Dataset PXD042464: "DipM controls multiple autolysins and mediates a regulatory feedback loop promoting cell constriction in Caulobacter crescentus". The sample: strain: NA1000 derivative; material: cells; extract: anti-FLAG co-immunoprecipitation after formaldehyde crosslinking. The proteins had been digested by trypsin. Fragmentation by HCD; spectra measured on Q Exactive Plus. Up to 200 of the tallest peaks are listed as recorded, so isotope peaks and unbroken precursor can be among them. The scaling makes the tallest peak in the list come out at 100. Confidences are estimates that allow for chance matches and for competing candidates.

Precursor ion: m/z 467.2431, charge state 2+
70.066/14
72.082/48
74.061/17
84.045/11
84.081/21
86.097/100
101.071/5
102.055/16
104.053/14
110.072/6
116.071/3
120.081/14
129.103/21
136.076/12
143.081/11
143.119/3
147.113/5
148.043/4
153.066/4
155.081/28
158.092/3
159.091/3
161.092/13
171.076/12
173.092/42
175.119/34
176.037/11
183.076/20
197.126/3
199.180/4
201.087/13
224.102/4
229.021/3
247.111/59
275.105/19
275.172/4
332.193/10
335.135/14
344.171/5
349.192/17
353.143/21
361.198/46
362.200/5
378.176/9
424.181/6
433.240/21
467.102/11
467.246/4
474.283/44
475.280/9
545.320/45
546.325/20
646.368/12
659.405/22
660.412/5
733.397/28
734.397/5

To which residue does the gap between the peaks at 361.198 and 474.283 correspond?
The spacing comes out at 113.085. That corresponds to leucine or isoleucine (L/I), residue mass 113.084.

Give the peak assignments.
175.119 = y1+ | 361.198 = y2+ | 474.283 = y3+ | 545.320 = y4+ | 646.368 = y5+ | 733.397 = y6+ | 201.087 = b2+ | 158.092 = y1-NH3+ | 344.171 = y2-NH3+ | 183.076 = b2-H2O+ | 102.055 = a1+ | 173.092 = a2+ | 467.246 = precursor++ | 74.061 = immonium T | 84.045 = immonium E-H2O | 86.097 = immonium L/I | 159.091 = immonium W | 362.200 = y2+ isotope | 546.325 = y4+ isotope | 734.397 = y6+ isotope

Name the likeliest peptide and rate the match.
  EASTAIWR | very high

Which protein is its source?
Soluble lytic murein transglycosylase SdpA (sdpA, A0A0H3C7P1), residues 298 to 305.

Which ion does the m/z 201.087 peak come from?
m/z 201.087: b2+, the first 2 residues (EA), charge 1+.